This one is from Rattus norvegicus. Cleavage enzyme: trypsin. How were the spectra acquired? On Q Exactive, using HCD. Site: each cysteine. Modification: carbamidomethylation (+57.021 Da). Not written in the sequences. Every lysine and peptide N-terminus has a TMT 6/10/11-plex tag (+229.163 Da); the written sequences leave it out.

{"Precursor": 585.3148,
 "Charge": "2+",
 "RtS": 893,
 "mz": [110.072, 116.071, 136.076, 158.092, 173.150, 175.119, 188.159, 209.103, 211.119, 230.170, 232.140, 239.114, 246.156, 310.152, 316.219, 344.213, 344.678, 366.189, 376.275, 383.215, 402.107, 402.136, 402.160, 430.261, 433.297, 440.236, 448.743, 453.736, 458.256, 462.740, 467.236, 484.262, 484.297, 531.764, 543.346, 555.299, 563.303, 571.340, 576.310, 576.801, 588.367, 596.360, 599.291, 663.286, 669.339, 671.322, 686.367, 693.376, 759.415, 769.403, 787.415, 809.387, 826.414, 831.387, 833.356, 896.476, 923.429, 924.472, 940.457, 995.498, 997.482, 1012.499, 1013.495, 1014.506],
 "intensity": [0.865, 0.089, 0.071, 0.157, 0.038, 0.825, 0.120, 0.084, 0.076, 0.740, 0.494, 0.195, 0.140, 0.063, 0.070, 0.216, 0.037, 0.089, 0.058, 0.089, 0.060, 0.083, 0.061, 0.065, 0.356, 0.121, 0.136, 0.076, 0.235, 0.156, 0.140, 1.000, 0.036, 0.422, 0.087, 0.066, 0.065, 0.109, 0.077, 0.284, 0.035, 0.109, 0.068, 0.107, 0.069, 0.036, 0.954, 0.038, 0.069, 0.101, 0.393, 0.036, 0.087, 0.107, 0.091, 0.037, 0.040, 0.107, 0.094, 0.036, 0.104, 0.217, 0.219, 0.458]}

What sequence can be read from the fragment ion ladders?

Precursor record: m/z 585.3148 | charge 2+ | neutral mass 1168.615 Da.

y series read C-terminus first; origin at water plus a proton (19.018):
y1 175.119: +156.101 = R
y2 246.156: +71.037 = A
y3 383.215: +137.059 = H
y4 484.262: +101.047 = T
y5 599.291: +115.029 = D
y7 826.414: +227.123 = possibly A + R, or L/I + N, or Q + V (order not shown)
MH+ minus the last y ion: 343.21 = N with the terminal +229.16

Take a proton (1.007) as the start and read the b series from the N-terminus:
b1 344.213: +343.206 = N with the terminal +229.16
b2 458.256: +114.043 = N
b3 571.340: +113.084 = L/I
b4 686.367: +115.027 = D
b5 787.415: +101.048 = T
b6 924.472: +137.057 = H
Last b ion to whole peptide (MH+, less water): 227.14 = possibly A + R, or L/I + N, or Q + V (order not shown)

It matches NNIDTHAR, which is 1168.615 Da by calculation. The steps do not tell L from I, so the letters chosen there are not shown by the ladders.

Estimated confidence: 0.99
Explained peaks:
m/z 484.262: y4
m/z 686.367: b4
m/z 110.072: immonium H
m/z 175.119: y1
m/z 230.170: tag ion
m/z 787.415: b5
m/z 576.801: parent-NH3^2
m/z 458.256: b2
m/z 344.213: b1
m/z 239.114: internal TH
m/z 158.092: y1-NH3
m/z 462.740: b6^2
m/z 246.156: y2
m/z 467.236: y4-NH3
m/z 571.340: b3
m/z 924.472: b6
m/z 769.403: b5-H2O
m/z 366.189: y3-NH3
m/z 383.215: y3
m/z 826.414: y7
m/z 543.346: a3
m/z 209.103: internal HA
m/z 576.310: parent-H2O^2
m/z 453.736: b6-H2O^2
m/z 211.119: internal TH-CO
m/z 316.219: a1
m/z 759.415: a5
m/z 669.339: b4-NH3
m/z 599.291: y5
m/z 430.261: a2
m/z 310.152: internal THA
m/z 896.476: a6
m/z 809.387: y7-NH3